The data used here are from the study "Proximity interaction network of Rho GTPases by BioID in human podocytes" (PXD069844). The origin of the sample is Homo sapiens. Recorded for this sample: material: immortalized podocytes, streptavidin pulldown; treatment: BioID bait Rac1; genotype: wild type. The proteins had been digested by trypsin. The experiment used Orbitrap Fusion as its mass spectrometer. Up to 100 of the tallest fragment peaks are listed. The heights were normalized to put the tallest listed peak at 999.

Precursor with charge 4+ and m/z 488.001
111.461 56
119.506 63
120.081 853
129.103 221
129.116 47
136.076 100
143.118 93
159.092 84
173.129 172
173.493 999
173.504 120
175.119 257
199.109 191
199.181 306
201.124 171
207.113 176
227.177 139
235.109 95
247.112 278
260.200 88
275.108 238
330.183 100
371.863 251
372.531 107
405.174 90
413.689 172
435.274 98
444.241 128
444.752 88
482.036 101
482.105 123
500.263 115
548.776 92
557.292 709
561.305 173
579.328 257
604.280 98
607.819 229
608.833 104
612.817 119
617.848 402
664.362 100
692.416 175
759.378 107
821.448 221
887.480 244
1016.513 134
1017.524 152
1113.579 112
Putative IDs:
  FSLC(+58.01)ILTPEK(+58.01)EHFIR (uncertain)
Precursor neutral mass: 1947.975 Da
Peak annotations:
mz,ion
120.08,Imm-F
129.12,Imm-R
175.12,y1+
207.11,a2+
235.11,b2+
330.18,b3-H2O+
371.86,y8+++
435.27,y3+
444.24,y6++
548.78,y8-NH3++
557.29,y8++
604.28,b5-H2O+
607.82,y9++
664.36,y10++
887.48,y6+
1016.51,y7+
1017.52,y7+ isotope
1113.58,y8+